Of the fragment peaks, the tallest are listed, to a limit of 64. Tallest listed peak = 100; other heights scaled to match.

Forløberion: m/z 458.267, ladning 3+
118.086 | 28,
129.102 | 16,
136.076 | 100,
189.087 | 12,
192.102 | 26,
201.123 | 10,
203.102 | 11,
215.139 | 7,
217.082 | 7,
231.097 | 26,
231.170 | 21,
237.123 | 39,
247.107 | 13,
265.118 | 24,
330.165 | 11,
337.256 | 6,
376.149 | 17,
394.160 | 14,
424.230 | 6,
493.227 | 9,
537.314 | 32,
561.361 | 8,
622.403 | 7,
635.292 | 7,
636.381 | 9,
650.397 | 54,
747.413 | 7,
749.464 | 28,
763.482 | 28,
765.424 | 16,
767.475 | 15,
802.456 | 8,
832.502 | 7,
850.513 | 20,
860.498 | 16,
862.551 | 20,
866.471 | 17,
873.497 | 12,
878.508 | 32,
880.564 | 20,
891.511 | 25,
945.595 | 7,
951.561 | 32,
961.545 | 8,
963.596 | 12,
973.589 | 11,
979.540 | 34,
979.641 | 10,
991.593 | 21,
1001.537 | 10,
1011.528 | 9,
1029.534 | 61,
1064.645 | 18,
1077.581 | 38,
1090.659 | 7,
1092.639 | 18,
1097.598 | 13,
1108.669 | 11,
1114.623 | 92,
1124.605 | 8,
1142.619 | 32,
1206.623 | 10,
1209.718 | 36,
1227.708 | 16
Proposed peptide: YTEVLKTHGLLV (99%)
Modifications: none
Formula: C64H105N15O18
Calculated monoisotopic mass: 1371.7762 Da
Share of listed intensity explained: 51%
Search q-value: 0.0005
Source protein: Large ribosomal subunit protein uL13 (RPL13A, P40429)
Residues: 192-203
Organism: Homo sapiens
Precursor neutral mass: 1371.779 Da
Residues the ladder does not order: K6-G9
Peak assignments: 118.086 [y1], 231.170 [y2], 767.475 [y7], 880.564 [y8], 1108.669 [y10], 1209.718 [y11], 265.118 [b2], 394.160 [b3], 493.227 [b4], 1029.534 [b9], 1142.619 [b10], 749.464 [y7-18], 862.551 [y8-18], 1090.659 [y10-18], 247.107 [b2-18], 376.149 [b3-18], 1011.528 [b9-18], 1124.605 [b10-18], 237.123 [a2], 1001.537 [a9], 1114.623 [a10], 203.102 [internal-TE-28], 231.097 [internal-TE], 330.165 [internal-TEV], 424.230 [internal-KTHG], 136.076 [immonium Y]

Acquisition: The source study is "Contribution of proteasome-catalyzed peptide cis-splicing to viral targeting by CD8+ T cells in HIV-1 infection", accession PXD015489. Species of origin: Homo sapiens. Recorded for this sample: strain: C8166; material: T cell line cells; treatment: uninfected; extract: HLA class I-bound peptides (W6/32 immunoprecipitation). These are peptides measured without any protease digest. The instrument used was Orbitrap Fusion Lumos.